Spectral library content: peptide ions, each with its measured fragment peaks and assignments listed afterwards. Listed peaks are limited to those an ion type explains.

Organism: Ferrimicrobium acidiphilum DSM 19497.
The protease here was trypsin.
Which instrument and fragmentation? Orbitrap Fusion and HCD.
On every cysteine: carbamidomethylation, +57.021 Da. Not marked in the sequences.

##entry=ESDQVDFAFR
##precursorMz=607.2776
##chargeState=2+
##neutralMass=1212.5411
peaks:
(120.081;15.08) <imm. F>
(175.119;16.45) <y1>
(189.087;4.38) <a2>
(199.072;6.19) <b2-H2O>
(314.100;13.96) <b3-H2O>
(322.188;12.37) <y2>
(331.126;18.49) <internal SDQ>
(393.226;17.84) <y3>
(442.159;18.62) <b4-H2O>
(540.295;42.09) <y4>
(541.222;4.49) <b5-H2O>
(655.323;100.00) <y5>
(754.392;57.64) <y6>
(865.422;16.65) <y7-NH3>
(882.449;15.32) <y7>
(997.476;20.95) <y8>
(1084.510;4.44) <y9>
END
P(correct): 0.99

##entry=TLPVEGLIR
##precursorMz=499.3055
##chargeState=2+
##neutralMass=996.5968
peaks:
(175.119;1.81) <y1>
(187.144;37.35) <a2>
(197.129;9.99) <b2-H2O>
(215.139;9.47) <b2>
(326.171;2.50) <internal PVE>
(392.241;100.00) <y7++>
(458.309;8.42) <y4>
(587.352;32.45) <y5>
(686.422;13.04) <y6>
(783.473;71.88) <y7>
END
P(correct): 0.99